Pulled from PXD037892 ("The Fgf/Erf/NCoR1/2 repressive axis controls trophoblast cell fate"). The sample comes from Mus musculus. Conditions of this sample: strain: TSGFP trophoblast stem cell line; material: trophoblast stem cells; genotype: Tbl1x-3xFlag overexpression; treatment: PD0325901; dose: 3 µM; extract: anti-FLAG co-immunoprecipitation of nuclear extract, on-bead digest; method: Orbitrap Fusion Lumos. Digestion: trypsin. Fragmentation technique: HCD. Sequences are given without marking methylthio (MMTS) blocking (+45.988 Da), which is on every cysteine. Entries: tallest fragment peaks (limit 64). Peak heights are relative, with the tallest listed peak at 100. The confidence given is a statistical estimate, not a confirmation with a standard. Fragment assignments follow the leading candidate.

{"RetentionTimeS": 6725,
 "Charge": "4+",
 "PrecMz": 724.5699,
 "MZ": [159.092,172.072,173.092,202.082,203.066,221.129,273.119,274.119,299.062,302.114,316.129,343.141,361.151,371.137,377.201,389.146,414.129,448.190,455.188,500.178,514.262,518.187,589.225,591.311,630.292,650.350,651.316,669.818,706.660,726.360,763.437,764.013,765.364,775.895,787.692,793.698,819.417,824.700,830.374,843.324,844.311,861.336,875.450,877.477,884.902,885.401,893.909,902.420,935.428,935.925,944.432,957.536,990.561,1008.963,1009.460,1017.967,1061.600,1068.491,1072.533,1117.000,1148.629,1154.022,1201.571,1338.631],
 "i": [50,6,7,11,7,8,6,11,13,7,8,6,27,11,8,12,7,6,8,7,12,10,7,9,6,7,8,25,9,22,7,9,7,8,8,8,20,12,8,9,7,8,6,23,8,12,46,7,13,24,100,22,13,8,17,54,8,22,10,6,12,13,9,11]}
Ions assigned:
377.201 y3+
514.262 y4+
651.316 y5+
765.364 y6+
902.420 y7+
1072.533 y9+
1201.571 y10+
1338.631 y11+
669.818 y11++
726.360 y12++
775.895 y13++
819.417 y14++
893.909 y15++
944.432 y16++
1017.967 y17++
1068.491 y18++
1154.022 y20++
203.066 b2+
389.146 b3+
518.187 b4+
589.225 b5+
861.336 b8+
885.401 y7-NH3+
884.902 y15-H2O++
935.428 y16-H2O++
935.925 y16-NH3++
1008.963 y17-H2O++
1009.460 y17-NH3++
1117.000 y19-NH3++
371.137 b3-H2O+
500.178 b4-H2O+
843.324 b8-H2O+
844.311 b8-NH3+
361.151 a3+
172.072 int. GN
273.119 int. GNT
274.119 int. N[Deamidated]W-CO
302.114 int. N[Deamidated]W
316.129 int. WE
159.092 W immonium
Leading candidate: SN[Deamidated]WEAGNTFTCSVLHEGLHNHHTEK
Confidence: almost certain
Mods: deamidation on N2 | Formula: C123H179N37O41S2 | Share of listed intensity explained: 74% | Bond coverage: 19 of 24 | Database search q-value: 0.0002 | Neutral mass: 2894.250 Da | Residues the ladder does not order: S1-N2, G6-N7, G17-L18, T23-K25